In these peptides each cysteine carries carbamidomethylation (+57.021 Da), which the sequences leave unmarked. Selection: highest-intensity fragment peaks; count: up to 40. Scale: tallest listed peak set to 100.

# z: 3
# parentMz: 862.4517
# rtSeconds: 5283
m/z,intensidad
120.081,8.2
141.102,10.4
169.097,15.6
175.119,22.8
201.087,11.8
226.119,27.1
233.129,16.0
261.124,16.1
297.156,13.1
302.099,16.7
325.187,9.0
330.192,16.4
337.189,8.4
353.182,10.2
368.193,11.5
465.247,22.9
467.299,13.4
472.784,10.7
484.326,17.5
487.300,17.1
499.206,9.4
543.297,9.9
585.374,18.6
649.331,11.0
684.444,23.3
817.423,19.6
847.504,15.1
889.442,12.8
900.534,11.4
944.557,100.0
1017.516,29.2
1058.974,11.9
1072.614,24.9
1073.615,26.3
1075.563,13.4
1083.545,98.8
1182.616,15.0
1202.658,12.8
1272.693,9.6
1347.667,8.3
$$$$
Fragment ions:
| m/z | ion |
|---|---|
| 175.119 | y(1) |
| 201.087 | b(2) |
| 226.119 | internal-PAG |
| 297.156 | internal-AQP |
| 337.189 | internal-PPAA |
| 353.182 | internal-PAPS |
| 368.193 | internal-PAAQ |
| 465.247 | internal-PPAAQ |
| 467.299 | y(4)-NH3 |
| 472.784 | y(8) 2+ |
| 484.326 | y(4) |
| 585.374 | y(5) |
| 684.444 | y(6) |
| 847.504 | y(7) |
| 889.442 | b(10) |
| 944.557 | y(8) |
| 1017.516 | b(11) |
| 1072.614 | y(10) |
| 1073.615 | y(10) isotope |
| 1272.693 | y(12) |
ID: AEPAPSPPAAQPAGAAEGAPYVTPLVR
Assignment confidence: 90%
Molecular formula: C116H181N31O36
Share of listed intensity explained: 55%
Protein's organism: Mycobacterium tuberculosis
Measured neutral mass: 2584.333 Da

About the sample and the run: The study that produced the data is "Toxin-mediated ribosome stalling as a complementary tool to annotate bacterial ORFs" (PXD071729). This sample is of Mycobacterium tuberculosis H37Rv origin. Digestion protease: trypsin. Analysis was carried out on Orbitrap Eclipse.